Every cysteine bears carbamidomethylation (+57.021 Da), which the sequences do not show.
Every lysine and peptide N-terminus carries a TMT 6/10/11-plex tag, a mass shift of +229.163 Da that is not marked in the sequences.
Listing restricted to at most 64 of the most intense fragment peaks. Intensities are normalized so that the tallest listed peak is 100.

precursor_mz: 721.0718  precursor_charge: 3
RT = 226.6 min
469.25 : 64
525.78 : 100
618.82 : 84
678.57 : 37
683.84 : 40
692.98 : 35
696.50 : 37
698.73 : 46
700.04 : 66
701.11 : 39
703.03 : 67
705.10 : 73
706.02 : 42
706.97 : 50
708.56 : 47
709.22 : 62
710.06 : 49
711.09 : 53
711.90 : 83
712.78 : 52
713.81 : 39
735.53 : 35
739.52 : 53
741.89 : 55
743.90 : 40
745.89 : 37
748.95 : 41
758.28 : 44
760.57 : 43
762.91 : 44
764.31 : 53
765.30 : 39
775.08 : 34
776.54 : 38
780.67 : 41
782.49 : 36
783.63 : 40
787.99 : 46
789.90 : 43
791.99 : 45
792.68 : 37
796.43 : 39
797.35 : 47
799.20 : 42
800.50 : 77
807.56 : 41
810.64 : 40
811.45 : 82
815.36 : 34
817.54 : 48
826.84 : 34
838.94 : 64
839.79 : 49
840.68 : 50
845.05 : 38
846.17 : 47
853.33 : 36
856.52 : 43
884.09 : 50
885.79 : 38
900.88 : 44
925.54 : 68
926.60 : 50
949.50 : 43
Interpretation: GAPAVAQLLWPAGLGGPGGSR (60%)
Labelled peaks:
469.25 : 64 [none]
525.78 : 100 [none]
618.82 : 84 [b10 2+]
678.57 : 37 [none]
683.84 : 40 [none]
692.98 : 35 [none]
696.50 : 37 [b6]
698.73 : 46 [none]
700.04 : 66 [none]
701.11 : 39 [none]
703.03 : 67 [b12 2+]
705.10 : 73 [none]
706.02 : 42 [none]
706.97 : 50 [none]
708.56 : 47 [none]
709.22 : 62 [none]
710.06 : 49 [none]
711.09 : 53 [none]
711.90 : 83 [none]
712.78 : 52 [none]
713.81 : 39 [none]
735.53 : 35 [none]
739.52 : 53 [none]
741.89 : 55 [none]
743.90 : 40 [none]
745.89 : 37 [none]
748.95 : 41 [none]
758.28 : 44 [none]
760.57 : 43 [none]
762.91 : 44 [none]
764.31 : 53 [none]
765.30 : 39 [none]
775.08 : 34 [none]
776.54 : 38 [none]
780.67 : 41 [none]
782.49 : 36 [none]
783.63 : 40 [none]
787.99 : 46 [b14 2+]
789.90 : 43 [none]
791.99 : 45 [none]
792.68 : 37 [none]
796.43 : 39 [none]
797.35 : 47 [none]
799.20 : 42 [none]
800.50 : 77 [none]
807.56 : 41 [none]
810.64 : 40 [none]
811.45 : 82 [none]
815.36 : 34 [none]
817.54 : 48 [none]
826.84 : 34 [none]
838.94 : 64 [none]
839.79 : 49 [none]
840.68 : 50 [none]
845.05 : 38 [none]
846.17 : 47 [none]
853.33 : 36 [none]
856.52 : 43 [none]
884.09 : 50 [none]
885.79 : 38 [none]
900.88 : 44 [none]
925.54 : 68 [y11]
926.60 : 50 [y11 isotope]
949.50 : 43 [none]

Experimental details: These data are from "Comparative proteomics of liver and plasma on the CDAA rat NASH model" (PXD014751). Derived from Rattus norvegicus. enzyme=trypsin. The peptide ions were fragmented by CID; the mass spectrometer was Orbitrap Fusion Lumos. Fragments were measured at unit resolution, so match them within 0.5 m/z.